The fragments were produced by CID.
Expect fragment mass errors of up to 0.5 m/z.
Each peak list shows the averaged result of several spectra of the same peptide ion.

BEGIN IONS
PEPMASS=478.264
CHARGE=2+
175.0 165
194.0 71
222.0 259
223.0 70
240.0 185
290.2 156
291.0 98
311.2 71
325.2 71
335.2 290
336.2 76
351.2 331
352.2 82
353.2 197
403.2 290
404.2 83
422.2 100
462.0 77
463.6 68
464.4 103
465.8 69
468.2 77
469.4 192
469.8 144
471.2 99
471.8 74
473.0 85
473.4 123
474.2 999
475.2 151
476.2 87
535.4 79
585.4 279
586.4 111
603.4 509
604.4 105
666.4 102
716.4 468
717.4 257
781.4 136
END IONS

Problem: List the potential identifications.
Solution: Q[Gln->pyro-Glu]KLEALDR - 99%

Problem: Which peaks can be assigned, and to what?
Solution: y1 = 175.0; y2 = 290.2; y3 = 403.2; y4 = 474.2; y5 = 603.4; y6 = 716.4; b2 = 240.0; b3 = 353.2; b6 = 666.4; b7 = 781.4; b3-H2O = 335.2; b5-H2O = 535.4; a3 = 325.2; parent-H2O 2+ = 469.4; y3 isotope = 404.2; y4 isotope = 475.2; y5 isotope = 604.4; y6 isotope = 717.4